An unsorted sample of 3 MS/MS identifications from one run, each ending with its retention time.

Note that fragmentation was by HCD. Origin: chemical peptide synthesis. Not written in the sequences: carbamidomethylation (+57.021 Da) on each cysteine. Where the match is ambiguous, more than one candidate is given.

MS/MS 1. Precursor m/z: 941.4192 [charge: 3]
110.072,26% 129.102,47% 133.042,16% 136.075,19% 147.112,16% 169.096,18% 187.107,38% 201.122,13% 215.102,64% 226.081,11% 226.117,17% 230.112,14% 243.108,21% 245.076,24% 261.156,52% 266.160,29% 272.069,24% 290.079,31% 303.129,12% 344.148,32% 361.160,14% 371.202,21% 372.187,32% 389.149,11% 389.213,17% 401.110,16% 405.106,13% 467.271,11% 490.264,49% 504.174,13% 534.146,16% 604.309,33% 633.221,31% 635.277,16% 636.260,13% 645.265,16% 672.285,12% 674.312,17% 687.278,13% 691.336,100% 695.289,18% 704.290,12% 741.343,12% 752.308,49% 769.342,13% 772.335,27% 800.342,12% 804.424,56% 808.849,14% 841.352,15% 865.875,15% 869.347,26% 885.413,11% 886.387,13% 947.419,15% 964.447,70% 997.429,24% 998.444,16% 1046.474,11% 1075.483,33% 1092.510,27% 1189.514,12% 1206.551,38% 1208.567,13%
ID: VDECEVHKGGYNDLNQCLSNTQNK, very high, 99%
Fragment ions:
110.072,26% [H immonium] 129.102,47% [y1-H2O] 133.042,16% [C(cam) immonium] 136.075,19% [Y immonium] 147.112,16% [y1] 169.096,18% [none] 187.107,38% [a2] 201.122,13% [int LS] 215.102,64% [b2] 226.081,11% [none] 226.117,17% [none] 230.112,14% [int TQ] 243.108,21% [int NQ] 245.076,24% [int DE] 261.156,52% [y2] 266.160,29% [int HK] 272.069,24% [int EC-H2O] 290.079,31% [int EC] 303.129,12% [int SNT] 344.148,32% [b3] 361.160,14% [none] 371.202,21% [y3-H2O] 372.187,32% [y3-NH3] 389.149,11% [int CEV] 389.213,17% [y3] 401.110,16% [none] 405.106,13% [int DEC] 467.271,11% [none] 490.264,49% [y4] 504.174,13% [b4] 534.146,16% [int DECE] 604.309,33% [y5] 633.221,31% [b5] 635.277,16% [none] 636.260,13% [none] 645.265,16% [none] 672.285,12% [none] 674.312,17% [y6-NH3] 687.278,13% [none] 691.336,100% [y6] 695.289,18% [none] 704.290,12% [none] 741.343,12% [none] 752.308,49% [b13++] 769.342,13% [none] 772.335,27% [none] 800.342,12% [b14-NH3++] 804.424,56% [y7] 808.849,14% [b14++] 841.352,15% [a7] 865.875,15% [b15++] 869.347,26% [b7] 885.413,11% [none] 886.387,13% [none] 947.419,15% [y8-NH3] 964.447,70% [y8] 997.429,24% [b8] 998.444,16% [none] 1046.474,11% [none] 1075.483,33% [y9-NH3] 1092.510,27% [y9] 1189.514,12% [y10-NH3] 1206.551,38% [y10] 1208.567,13% [none]
Recorded at 25.6 min

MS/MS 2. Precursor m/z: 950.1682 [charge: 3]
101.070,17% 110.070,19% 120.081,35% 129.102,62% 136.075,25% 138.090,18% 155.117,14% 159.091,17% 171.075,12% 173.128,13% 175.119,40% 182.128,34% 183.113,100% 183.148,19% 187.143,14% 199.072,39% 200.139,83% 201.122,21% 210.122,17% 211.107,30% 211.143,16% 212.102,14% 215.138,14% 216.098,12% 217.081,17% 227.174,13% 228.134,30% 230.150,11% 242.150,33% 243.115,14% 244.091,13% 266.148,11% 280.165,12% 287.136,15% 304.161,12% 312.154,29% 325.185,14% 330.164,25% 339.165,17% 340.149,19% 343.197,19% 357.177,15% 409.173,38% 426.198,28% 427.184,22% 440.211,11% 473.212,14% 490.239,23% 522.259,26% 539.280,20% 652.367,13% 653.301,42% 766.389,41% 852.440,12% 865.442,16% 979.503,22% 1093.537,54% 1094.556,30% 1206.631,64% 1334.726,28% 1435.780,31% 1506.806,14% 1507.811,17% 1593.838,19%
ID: QVESLLQTLDQSATKLNNVIYWER, very high, 99%
Fragment ions:
101.070,17% [a1] 110.070,19% [none] 120.081,35% [none] 129.102,62% [none] 136.075,25% [Y immonium] 138.090,18% [none] 155.117,14% [none] 159.091,17% [W immonium] 171.075,12% [none] 173.128,13% [int SL-CO] 175.119,40% [y1] 182.128,34% [none] 183.113,100% [int SL-H2O] 183.148,19% [none] 187.143,14% [int TL-CO] 199.072,39% [int ES-H2O] 200.139,83% [a2] 201.122,21% [int SL] 210.122,17% [b2-H2O] 211.107,30% [b2-NH3] 211.143,16% [none] 212.102,14% [none] 215.138,14% [int TL] 216.098,12% [int QS] 217.081,17% [int ES] 227.174,13% [int LL] 228.134,30% [b2] 230.150,11% [int TK] 242.150,33% [int LQ] 243.115,14% [none] 244.091,13% [int DQ] 266.148,11% [none] 280.165,12% [none] 287.136,15% [y2-NH3] 304.161,12% [y2] 312.154,29% [int ESL-H2O] 325.185,14% [int LQT-H2O] 330.164,25% [int ESL] 339.165,17% [b3-H2O] 340.149,19% [b3-NH3] 343.197,19% [int LQT] 357.177,15% [b3] 409.173,38% [none] 426.198,28% [b4-H2O] 427.184,22% [b4-NH3] 440.211,11% [none] 473.212,14% [y3-NH3] 490.239,23% [y3] 522.259,26% [none] 539.280,20% [b5-H2O] 652.367,13% [b6-H2O] 653.301,42% [y4] 766.389,41% [y5] 852.440,12% [y14-H2O++] 865.442,16% [y6] 979.503,22% [y7] 1093.537,54% [y8] 1094.556,30% [none] 1206.631,64% [y9] 1334.726,28% [y10] 1435.780,31% [y11] 1506.806,14% [y12] 1507.811,17% [y12 iso1] 1593.838,19% [y13]
Recorded at 58.0 min

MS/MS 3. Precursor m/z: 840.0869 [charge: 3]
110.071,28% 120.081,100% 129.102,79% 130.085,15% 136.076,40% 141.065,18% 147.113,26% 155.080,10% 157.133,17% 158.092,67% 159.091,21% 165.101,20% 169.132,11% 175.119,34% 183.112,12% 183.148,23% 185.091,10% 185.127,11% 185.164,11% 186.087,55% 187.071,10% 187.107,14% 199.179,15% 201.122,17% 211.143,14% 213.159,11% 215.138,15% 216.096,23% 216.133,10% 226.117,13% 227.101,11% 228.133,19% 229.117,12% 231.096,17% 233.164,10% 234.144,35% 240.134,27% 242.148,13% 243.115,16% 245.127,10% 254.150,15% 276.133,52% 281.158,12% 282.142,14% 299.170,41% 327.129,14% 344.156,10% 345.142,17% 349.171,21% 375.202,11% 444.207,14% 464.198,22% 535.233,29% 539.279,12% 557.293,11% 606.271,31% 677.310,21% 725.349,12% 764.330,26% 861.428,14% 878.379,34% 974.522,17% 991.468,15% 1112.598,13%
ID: NALNTEVIKEMVNALNSAAADDSK, very high, 99%
Fragment ions:
110.071,28% [none] 120.081,100% [none] 129.102,79% [y1-H2O] 130.085,15% [y1-NH3] 136.076,40% [none] 141.065,18% [none] 147.113,26% [y1] 155.080,10% [none] 157.133,17% [none] 158.092,67% [a2] 159.091,21% [none] 165.101,20% [none] 169.132,11% [none] 175.119,34% [none] 183.112,12% [none] 183.148,23% [none] 185.091,10% [none] 185.127,11% [none] 185.164,11% [none] 186.087,55% [b2] 187.071,10% [none] 187.107,14% [none] 199.179,15% [none] 201.122,17% [none] 211.143,14% [none] 213.159,11% [none] 215.138,15% [none] 216.096,23% [none] 216.133,10% [y2-H2O] 226.117,13% [none] 227.101,11% [none] 228.133,19% [none] 229.117,12% [none] 231.096,17% [none] 233.164,10% [none] 234.144,35% [y2] 240.134,27% [none] 242.148,13% [none] 243.115,16% [none] 245.127,10% [none] 254.150,15% [none] 276.133,52% [none] 281.158,12% [b3-H2O] 282.142,14% [b3-NH3] 299.170,41% [b3] 327.129,14% [int NTE-H2O] 344.156,10% [int NSAA] 345.142,17% [int NTE] 349.171,21% [y3] 375.202,11% [none] 444.207,14% [int NTEV] 464.198,22% [y4] 535.233,29% [y5] 539.279,12% [none] 557.293,11% [none] 606.271,31% [y6] 677.310,21% [y7] 725.349,12% [b7-NH3] 764.330,26% [none] 861.428,14% [none] 878.379,34% [y9] 974.522,17% [none] 991.468,15% [y10] 1112.598,13% [b10]
Recorded at 55.2 min